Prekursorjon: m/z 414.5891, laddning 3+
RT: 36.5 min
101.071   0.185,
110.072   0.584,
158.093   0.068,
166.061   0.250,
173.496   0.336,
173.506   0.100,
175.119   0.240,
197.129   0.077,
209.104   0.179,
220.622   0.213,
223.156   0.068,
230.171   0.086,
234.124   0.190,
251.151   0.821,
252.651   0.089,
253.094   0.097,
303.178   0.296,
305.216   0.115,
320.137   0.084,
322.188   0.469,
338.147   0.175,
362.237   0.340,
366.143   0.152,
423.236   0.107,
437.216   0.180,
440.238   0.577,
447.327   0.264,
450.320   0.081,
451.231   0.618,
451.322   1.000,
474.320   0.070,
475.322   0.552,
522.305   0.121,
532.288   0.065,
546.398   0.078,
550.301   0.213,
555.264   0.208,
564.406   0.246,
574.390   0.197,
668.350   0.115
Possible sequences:
1) IHAEVQLK[TMTpro]: very high
Elemental formula: C50[13C]7H97N13[15N]2O15 | Monoisotopic mass: 1240.7464 Da | Bonds covered: 6 of 7 | From protein: WASH complex subunit 4 (Washc4, Q3UMB9) | Measured neutral mass: 1240.745 Da | Order not shown by the fragments: I1-H2
Fragment annotation: [(451.322, "y1"), (564.406, "y2"), (251.151, "b2"), (322.188, "b3"), (451.231, "b4"), (550.301, "b5"), (546.398, "y2-H2O"), (532.288, "b5-H2O"), (223.156, "a2"), (423.236, "a4"), (522.305, "a5"), (209.104, "internal-HA"), (320.137, "internal-HAE-H2O"), (338.147, "internal-HAE"), (437.216, "internal-HAEV"), (101.071, "imm. Q"), (110.072, "imm. H"), (305.216, "whole tag")]

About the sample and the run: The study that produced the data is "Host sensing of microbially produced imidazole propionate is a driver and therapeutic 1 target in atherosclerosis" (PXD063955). Organism(s): Mus musculus. Proteolytic enzyme: trypsin. Spectra were acquired by HCD fragmentation; the instrument was Orbitrap Fusion.